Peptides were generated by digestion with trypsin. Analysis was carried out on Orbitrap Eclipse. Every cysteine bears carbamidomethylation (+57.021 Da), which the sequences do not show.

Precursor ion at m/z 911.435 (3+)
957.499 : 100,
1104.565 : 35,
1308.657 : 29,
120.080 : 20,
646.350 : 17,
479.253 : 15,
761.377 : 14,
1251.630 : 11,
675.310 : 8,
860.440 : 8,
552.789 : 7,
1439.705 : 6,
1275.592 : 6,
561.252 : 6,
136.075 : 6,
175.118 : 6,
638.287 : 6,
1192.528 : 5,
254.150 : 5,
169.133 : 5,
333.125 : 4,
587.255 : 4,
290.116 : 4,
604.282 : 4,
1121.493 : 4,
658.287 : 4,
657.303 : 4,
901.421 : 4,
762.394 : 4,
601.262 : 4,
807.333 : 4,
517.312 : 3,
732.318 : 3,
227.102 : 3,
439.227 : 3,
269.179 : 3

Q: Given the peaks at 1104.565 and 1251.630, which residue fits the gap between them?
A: The separation is 147.065, consistent with phenylalanine (F) at residue mass 147.068.

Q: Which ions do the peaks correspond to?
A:
* 175.118 = y(1)+ +R
* 517.312 = y(4)+ +QTL
* 646.350 = y(5)+ +E
* 761.377 = y(6)+ +D
* 860.440 = y(7)+ +V
* 957.499 = y(8)+ +P
* 479.253 = y(8)++
* 1104.565 = y(9)+ +F
* 552.789 = y(9)++
* 1251.630 = y(10)+ +F
* 1308.657 = y(11)+ +G
* 1439.705 = y(12)+ +M
* 604.282 = b(6)+
* 675.310 = b(7)+ +A
* 1121.493 = b(11)+
* 1192.528 = b(12)+ +A
* 254.150 = b(3)-H2O+
* 439.227 = b(5)-H2O+
* 587.255 = b(6)-NH3+
* 657.303 = b(7)-H2O+
* 658.287 = b(7)-NH3+
* 227.102 = internal PE
* 290.116 = internal TMG
* 333.125 = internal ANM(ox)
* 120.080 = imm F
* 136.075 = imm Y

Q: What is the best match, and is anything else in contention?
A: ATVANM(ox)APEYGATMGFFPVDEQTLR
How sure: 0.90
Other possibilities: n/a

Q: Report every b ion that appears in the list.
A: b6, b7, b11 and b12.

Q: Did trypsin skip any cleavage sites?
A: Missed sites: 0.